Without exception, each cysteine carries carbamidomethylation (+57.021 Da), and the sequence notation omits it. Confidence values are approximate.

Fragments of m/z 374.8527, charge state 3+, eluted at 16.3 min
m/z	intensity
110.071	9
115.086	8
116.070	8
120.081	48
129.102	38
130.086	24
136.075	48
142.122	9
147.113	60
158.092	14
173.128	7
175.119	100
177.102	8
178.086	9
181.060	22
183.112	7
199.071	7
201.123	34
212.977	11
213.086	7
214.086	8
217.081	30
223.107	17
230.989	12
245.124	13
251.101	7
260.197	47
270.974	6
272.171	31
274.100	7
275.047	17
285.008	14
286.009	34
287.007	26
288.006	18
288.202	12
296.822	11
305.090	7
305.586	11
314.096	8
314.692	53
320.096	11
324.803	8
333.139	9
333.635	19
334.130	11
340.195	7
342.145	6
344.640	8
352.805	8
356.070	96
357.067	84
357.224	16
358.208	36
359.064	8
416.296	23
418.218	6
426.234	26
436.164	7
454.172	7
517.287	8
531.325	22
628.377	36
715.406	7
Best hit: DEYSPDKLR
Confidence: confident, 99%
Other candidates: none found
PTMs: none | Theoretical neutral mass: 1121.5353 Da | Precursor mass error: +0.9 ppm | Share of listed intensity explained: 29% | Cleavages seen: 6 of 8 | Measured neutral mass: 1121.536 Da | Order not shown by the fragments: D1-Y3
Explained peaks: {"imm(Y)": 136.075, "y1-NH3": 158.092, "y1": 175.119, "a2": 217.081, "y2": 288.202, "y5²⁺": 314.692, "y6²⁺": 358.208, "y3": 416.296, "y4": 531.325, "y5": 628.377, "y6": 715.406}

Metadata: Digestion of the proteins employed trypsin. Instrument and fragmentation method: Q Exactive, HCD.